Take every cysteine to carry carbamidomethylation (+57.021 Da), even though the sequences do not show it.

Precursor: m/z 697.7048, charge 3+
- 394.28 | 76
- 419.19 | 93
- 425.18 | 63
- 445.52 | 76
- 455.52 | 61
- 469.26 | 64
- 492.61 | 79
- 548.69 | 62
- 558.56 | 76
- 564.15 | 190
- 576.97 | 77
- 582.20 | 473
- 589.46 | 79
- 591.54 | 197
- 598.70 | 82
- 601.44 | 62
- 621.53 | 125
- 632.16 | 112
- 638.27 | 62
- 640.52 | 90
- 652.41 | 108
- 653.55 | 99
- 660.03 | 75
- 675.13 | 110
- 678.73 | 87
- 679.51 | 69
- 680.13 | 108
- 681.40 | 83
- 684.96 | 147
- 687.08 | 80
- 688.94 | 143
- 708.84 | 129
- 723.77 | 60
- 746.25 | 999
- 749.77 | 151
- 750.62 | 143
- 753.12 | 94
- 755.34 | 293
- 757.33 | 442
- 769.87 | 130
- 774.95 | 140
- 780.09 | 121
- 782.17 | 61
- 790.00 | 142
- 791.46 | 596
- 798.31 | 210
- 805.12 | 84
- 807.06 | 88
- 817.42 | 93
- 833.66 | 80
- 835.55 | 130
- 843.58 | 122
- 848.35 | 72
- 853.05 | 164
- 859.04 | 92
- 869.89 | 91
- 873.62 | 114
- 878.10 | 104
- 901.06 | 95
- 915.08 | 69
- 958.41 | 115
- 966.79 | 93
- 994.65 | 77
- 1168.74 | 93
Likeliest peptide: TADQAGMIIPVVITVYEDR
ID confidence: strong
Competing matches: none
PTMs: none; Calculated mass: 2090.0718 Da; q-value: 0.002; Protein: Large ribosomal subunit protein uL11 (rplK, Q88YX0); Protein positions: 46-64; Protein's organism: Lactiplantibacillus plantarum
Identified fragments:
- 394.28 | 76 <unknown>
- 419.19 | 93 <y3>
- 425.18 | 63 <unknown>
- 445.52 | 76 <unknown>
- 455.52 | 61 <unknown>
- 469.26 | 64 <b5-H2O>
- 492.61 | 79 <unknown>
- 548.69 | 62 <unknown>
- 558.56 | 76 <unknown>
- 564.15 | 190 <y4-H2O>
- 576.97 | 77 <unknown>
- 582.20 | 473 <y4>
- 589.46 | 79 <unknown>
- 591.54 | 197 <unknown>
- 598.70 | 82 <b12²⁺>
- 601.44 | 62 <unknown>
- 621.53 | 125 <unknown>
- 632.16 | 112 <unknown>
- 638.27 | 62 <unknown>
- 640.52 | 90 <unknown>
- 652.41 | 108 <y11²⁺>
- 653.55 | 99 <unknown>
- 660.03 | 75 <unknown>
- 675.13 | 110 <b7>
- 678.73 | 87 <unknown>
- 679.51 | 69 <unknown>
- 680.13 | 108 <unknown>
- 681.40 | 83 <y5>
- 684.96 | 147 <unknown>
- 687.08 | 80 <unknown>
- 688.94 | 143 <unknown>
- 708.84 | 129 <y12²⁺>
- 723.77 | 60 <unknown>
- 746.25 | 999 <b15-H2O²⁺>
- 749.77 | 151 <unknown>
- 750.62 | 143 <unknown>
- 753.12 | 94 <unknown>
- 755.34 | 293 <b15²⁺>
- 757.33 | 442 <unknown>
- 769.87 | 130 <unknown>
- 774.95 | 140 <unknown>
- 780.09 | 121 <unknown>
- 782.17 | 61 <y6>
- 790.00 | 142 <unknown>
- 791.46 | 596 <unknown>
- 798.31 | 210 <unknown>
- 805.12 | 84 <unknown>
- 807.06 | 88 <unknown>
- 817.42 | 93 <unknown>
- 833.66 | 80 <unknown>
- 835.55 | 130 <unknown>
- 843.58 | 122 <unknown>
- 848.35 | 72 <unknown>
- 853.05 | 164 <unknown>
- 859.04 | 92 <unknown>
- 869.89 | 91 <unknown>
- 873.62 | 114 <unknown>
- 878.10 | 104 <unknown>
- 901.06 | 95 <unknown>
- 915.08 | 69 <unknown>
- 958.41 | 115 <unknown>
- 966.79 | 93 <unknown>
- 994.65 | 77 <y8>
- 1168.74 | 93 <unknown>

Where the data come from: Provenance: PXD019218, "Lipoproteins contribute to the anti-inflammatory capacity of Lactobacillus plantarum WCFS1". Origin (species): Lactiplantibacillus plantarum WCFS1. The sample: strain: WCFS1; material: culture supernatant proteins; medium: chemically defined medium; extract: TCA precipitation, SDS-PAGE gel slices; genotype: lgt deletion mutant; fraction: gel slice 5. Digested with trypsin. Data were collected with CID fragmentation on LTQ Orbitrap. MS2 resolution: low (0.5 m/z tolerance).